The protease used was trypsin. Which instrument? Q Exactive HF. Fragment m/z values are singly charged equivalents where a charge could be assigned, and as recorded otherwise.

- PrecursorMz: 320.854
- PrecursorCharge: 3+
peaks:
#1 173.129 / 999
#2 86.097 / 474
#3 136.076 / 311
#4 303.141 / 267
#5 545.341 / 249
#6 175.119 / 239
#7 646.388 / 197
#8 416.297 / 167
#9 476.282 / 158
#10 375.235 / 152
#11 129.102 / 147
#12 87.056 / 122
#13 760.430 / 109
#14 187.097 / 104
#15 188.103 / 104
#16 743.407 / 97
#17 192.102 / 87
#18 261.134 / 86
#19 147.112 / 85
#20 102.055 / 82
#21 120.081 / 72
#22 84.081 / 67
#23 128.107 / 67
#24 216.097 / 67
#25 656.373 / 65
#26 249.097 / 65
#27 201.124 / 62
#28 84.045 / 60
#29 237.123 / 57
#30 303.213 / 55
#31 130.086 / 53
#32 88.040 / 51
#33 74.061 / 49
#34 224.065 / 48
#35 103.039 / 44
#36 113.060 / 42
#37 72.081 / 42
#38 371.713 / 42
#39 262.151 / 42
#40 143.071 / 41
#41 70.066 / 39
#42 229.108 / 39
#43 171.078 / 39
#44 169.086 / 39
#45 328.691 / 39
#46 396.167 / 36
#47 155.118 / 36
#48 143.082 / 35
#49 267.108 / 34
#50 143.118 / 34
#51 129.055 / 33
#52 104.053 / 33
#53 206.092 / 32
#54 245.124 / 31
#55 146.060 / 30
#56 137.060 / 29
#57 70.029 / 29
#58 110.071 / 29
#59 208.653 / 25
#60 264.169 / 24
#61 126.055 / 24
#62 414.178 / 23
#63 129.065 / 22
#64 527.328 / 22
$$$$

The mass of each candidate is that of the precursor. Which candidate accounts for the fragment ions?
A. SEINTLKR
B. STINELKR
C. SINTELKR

Option C, SINTELKR. Totals of matched b and y ions: 4 for A, 5 for B and 8 for C.

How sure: 0.99
Assigned peaks:
immonium T	74.06
immonium E-H2O	84.05
immonium K-NH3	84.08
immonium L/I	86.10
immonium N	87.06
immonium E	102.06
a2	173.13
y1	175.12
NT-CO internal	188.10
b2	201.12
y3++	208.65
NT internal	216.10
y4-H2O++	264.17
y2	303.21
y6-H2O++	371.71
y3	416.30
y4-H2O	527.33
y4	545.34
y5	646.39
y6-NH3	743.41
y6	760.43